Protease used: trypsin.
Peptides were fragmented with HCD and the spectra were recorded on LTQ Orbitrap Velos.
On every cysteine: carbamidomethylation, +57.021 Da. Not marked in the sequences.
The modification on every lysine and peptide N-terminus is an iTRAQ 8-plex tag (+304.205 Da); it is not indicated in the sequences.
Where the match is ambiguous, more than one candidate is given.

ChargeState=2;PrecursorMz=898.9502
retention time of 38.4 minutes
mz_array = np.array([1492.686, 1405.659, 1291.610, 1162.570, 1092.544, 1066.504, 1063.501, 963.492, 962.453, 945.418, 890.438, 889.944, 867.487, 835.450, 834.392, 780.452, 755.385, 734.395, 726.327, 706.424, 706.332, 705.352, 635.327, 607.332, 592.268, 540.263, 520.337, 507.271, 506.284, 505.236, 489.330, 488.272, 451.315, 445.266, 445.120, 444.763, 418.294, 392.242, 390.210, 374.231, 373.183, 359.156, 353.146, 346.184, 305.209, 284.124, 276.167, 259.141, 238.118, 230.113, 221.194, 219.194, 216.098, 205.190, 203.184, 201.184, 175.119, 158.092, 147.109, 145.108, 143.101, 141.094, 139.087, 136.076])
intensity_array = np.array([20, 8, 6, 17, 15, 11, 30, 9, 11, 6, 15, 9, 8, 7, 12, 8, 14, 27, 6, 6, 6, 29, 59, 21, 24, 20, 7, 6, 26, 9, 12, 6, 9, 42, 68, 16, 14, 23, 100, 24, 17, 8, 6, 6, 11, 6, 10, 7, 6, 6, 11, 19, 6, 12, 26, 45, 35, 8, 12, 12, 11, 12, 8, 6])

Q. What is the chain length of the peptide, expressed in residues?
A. Length: 13 residues.

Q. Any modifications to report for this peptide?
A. Negative.

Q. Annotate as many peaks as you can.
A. y1 175.119 | y2 276.167 | y3 390.210 | y4 505.236 | y5 592.268 | y6 705.352 | y7 834.392 | y8 962.453 | y9 1063.501 | y10 1162.570 | y11 1291.610 | y12 1405.659 | b1 392.242 | b2 506.284 | b3 635.327 | b4 734.395 | b5 835.450 | b7 1092.544 | y1-NH3 158.092 | y2-NH3 259.141 | y3-NH3 373.183 | y8-NH3 945.418 | b2-H2O 488.272 | a3 607.332 | precursor-H2O++ 889.944 | precursor-NH3++ 890.438 | internal NT 216.098 | internal TQ 230.113 | internal TQE 359.156 | intact tag 305.209

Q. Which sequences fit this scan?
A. SNEVTQEISDNTR [0.99]

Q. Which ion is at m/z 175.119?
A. m/z 175.119 is identified as y1, representing the last residue (R), charge 1+.

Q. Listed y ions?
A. y1, y2, y3, y4, y5, y6, y7, y8, y9, y10, y11 and y12.